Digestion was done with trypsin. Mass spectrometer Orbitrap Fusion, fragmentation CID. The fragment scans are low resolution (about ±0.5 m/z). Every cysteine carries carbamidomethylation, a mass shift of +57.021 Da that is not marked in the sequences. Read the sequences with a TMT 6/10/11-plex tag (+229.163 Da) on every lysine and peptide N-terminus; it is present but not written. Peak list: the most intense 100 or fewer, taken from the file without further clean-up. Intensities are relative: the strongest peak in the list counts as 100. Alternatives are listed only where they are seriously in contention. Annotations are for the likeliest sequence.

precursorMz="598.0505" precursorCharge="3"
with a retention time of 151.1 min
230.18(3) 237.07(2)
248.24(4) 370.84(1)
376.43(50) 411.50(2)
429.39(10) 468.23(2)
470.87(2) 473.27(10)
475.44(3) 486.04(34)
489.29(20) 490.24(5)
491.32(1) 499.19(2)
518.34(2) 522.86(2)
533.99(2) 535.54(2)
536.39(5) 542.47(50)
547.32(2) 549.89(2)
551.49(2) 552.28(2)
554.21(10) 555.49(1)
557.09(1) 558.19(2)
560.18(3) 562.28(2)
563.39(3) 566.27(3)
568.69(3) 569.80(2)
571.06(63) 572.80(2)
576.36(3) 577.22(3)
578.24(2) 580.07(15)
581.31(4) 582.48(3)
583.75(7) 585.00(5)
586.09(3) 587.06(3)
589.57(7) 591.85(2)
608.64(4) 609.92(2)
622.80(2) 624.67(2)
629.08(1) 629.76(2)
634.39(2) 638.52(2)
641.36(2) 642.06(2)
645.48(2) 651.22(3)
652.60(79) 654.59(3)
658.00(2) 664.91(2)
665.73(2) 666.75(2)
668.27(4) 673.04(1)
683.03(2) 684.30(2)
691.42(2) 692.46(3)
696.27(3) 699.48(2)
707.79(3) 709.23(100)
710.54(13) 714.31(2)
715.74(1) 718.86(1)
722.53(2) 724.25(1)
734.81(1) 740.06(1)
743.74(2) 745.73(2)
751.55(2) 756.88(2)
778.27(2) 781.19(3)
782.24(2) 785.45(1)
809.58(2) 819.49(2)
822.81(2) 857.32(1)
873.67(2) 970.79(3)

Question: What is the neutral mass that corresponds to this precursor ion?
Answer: Using (m/z − 1.00728) × 3, the mass is 1791.130 Da.

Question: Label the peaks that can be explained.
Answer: 376.43 -> y1 +K, 489.29 -> y2 +L, 429.39 -> b6++, 970.79 -> b7 +L, 486.04 -> b7++, 542.47 -> b8++ +L, 571.06 -> b9++ +G, 709.23 -> b11++ +YL, 652.60 -> y3 or b10++, 490.24 -> y2 iso1

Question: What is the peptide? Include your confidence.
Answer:
1. TLQTIALLGYLK, near certain

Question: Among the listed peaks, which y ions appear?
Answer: y1 and y2.